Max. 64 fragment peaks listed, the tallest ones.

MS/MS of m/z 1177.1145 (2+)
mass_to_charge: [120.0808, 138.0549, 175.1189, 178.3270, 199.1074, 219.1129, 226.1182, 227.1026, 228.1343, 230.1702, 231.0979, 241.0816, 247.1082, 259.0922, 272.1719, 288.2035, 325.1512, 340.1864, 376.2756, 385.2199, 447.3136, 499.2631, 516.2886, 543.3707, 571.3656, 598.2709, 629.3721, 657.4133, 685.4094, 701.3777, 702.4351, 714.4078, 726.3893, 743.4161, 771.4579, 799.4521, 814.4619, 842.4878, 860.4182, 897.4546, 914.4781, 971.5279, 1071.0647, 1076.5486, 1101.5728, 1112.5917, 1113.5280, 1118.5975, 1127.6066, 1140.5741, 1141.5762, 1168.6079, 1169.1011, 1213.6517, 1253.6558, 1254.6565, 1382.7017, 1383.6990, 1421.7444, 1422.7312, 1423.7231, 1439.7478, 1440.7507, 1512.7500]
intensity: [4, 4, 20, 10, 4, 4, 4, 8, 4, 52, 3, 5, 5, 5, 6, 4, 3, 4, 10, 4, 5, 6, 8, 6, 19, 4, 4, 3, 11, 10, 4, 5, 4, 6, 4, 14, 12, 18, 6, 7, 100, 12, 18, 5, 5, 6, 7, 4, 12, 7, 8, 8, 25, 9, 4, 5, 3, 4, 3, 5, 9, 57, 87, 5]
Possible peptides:
- (tmt)-IK(succ)NNDPELEEVNLNNIR: 90%
Formula: C97[13C]4H166N27[15N]O36
Calculated monoisotopic mass: 2352.2124 Da
Mass error: +0.9 ppm
Explained intensity: 74%
Bonds covered: 13 of 16
Source protein: Tropomodulin-1 (Tmod1, P49813)
Position in protein: 190-206
Taxon: Mus musculus
Matched peaks: 175.1189 y1 | 199.1074 internal PE-28 | 227.1026 internal PE | 228.1343 internal NL | 230.1702 intact tag | 231.0979 internal EE-28 | 241.0816 internal EE-18 | 259.0922 internal EE | 288.2035 y2 | 340.1864 internal PEL | 385.2199 y3-17 | 499.2631 y4-17 | 516.2886 y4 | 543.3707 a2 | 571.3656 b2 | 598.2709 internal PELEE | 629.3721 y5 | 657.4133 a3 | 685.4094 b3 | 726.3893 y6-17 | 743.4161 y6 | 771.4579 a4 | 799.4521 b4 | 842.4878 y7 | 897.4546 b5-17 | 914.4781 b5 | 971.5279 y8 | 1140.5741 b7 | 1141.5762 b7 isotope | 1168.6079 precursor-17^2 | 1213.6517 y10 | 1253.6558 b8 | 1254.6565 b8 isotope | 1382.7017 b9 | 1383.6990 b9 isotope | 1421.7444 y12-18 | 1422.7312 y12-17 | 1439.7478 y12 | 1440.7507 y12 isotope

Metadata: Organism(s): Mus musculus. Sample conditions: strain: C57BL/6J; material: quadriceps muscle; extract: TiO2 phosphopeptide enrichment (acetyl-lysine flow-through); sex: male; mixed groups: young, aged, aged + Corylin, pooled reference. The protein sample was treated with trypsin for digestion. The instrument in this experiment was Orbitrap Fusion Lumos.